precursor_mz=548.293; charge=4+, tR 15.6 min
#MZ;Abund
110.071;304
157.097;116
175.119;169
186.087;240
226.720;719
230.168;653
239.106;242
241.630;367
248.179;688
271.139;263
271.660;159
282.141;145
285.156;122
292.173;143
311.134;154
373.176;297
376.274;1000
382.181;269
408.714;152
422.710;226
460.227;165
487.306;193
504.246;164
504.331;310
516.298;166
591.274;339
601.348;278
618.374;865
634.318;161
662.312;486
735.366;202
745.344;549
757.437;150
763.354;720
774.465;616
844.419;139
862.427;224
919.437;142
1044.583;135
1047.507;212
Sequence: [TMT6plex]-NC[Carbamidomethyl]SATVGQVGNVGVNQK[TMT6plex], high
Formula: C85[13C]8H158N26[15N]2O30S; Bonds covered: 12 of 16; Observed mass: 2189.143 Da
Assigned peaks:
y1	376.274
y2	504.331
y3	618.374
y5	774.465
y8	1044.583
b2	504.246
b3	591.274
b4	662.312
b5	763.354
b6	862.427
b7	919.437
b8	1047.507
y2-NH3	487.306
y3-NH3	601.348
y5-NH3	757.437
b5-H2O	745.344
b6-H2O	844.419
a4	634.318
a5	735.366
int. VG	157.097
int. GQ	186.087
int. VGN	271.139
int. VGQ	285.156
intact tag	230.168

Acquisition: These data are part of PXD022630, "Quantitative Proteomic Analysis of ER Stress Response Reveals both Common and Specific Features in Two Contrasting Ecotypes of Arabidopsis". Species sampled: Arabidopsis thaliana. Recorded for this sample: material: whole seedlings. Digested with trypsin. Fragmentation was carried out by HCD, with Q Exactive as the instrument.